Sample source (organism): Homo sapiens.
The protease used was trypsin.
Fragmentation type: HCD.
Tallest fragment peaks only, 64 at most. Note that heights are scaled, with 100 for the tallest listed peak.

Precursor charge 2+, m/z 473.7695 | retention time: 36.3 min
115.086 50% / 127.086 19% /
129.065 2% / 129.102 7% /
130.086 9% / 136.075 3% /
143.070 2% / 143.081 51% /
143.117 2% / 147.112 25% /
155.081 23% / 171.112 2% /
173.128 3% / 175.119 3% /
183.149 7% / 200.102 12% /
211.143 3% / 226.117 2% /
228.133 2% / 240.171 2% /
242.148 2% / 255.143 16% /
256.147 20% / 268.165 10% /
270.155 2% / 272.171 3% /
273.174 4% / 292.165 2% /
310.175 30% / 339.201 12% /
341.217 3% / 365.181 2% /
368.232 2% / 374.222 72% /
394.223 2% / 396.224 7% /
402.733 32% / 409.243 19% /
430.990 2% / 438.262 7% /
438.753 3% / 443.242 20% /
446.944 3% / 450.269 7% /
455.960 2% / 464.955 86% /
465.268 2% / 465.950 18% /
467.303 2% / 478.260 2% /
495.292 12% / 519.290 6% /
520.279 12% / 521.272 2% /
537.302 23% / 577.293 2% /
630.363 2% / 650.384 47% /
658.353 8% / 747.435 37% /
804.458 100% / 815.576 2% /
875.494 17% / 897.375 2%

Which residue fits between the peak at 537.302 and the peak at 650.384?
With a residue mass of 113.084, leucine or isoleucine (L/I) matches the gap of 113.082.

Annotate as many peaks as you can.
[(147.112, "y1 +K"), (310.175, "y2 +Y"), (409.243, "y3 +V"), (537.302, "y4 +Q"), (650.384, "y5 +L"), (747.435, "y6 +P"), (374.222, "y6^2+"), (804.458, "y7 +G"), (402.733, "y7^2+"), (875.494, "y8 +A"), (143.081, "b2 +AA"), (200.102, "b3 +G"), (129.102, "y1-18"), (130.086, "y1-17"), (292.165, "y2-18"), (519.290, "y4-18"), (394.223, "y7-17^2+"), (521.272, "b6-17"), (115.086, "a2"), (127.086, "int(GP-28)"), (129.065, "int(AG)"), (155.081, "int(GP)"), (183.149, "int(PL-28)"), (211.143, "int(PL)"), (226.117, "int(AGP)"), (228.133, "int(QV)"), (242.148, "int(LQ)"), (268.165, "int(GPL)"), (339.201, "int(PLQ)"), (341.217, "int(LQV)"), (396.224, "int(GPLQ)"), (136.075, "imm(Y)")]

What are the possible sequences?
AAGPLQVYK
Chance of being right: 99%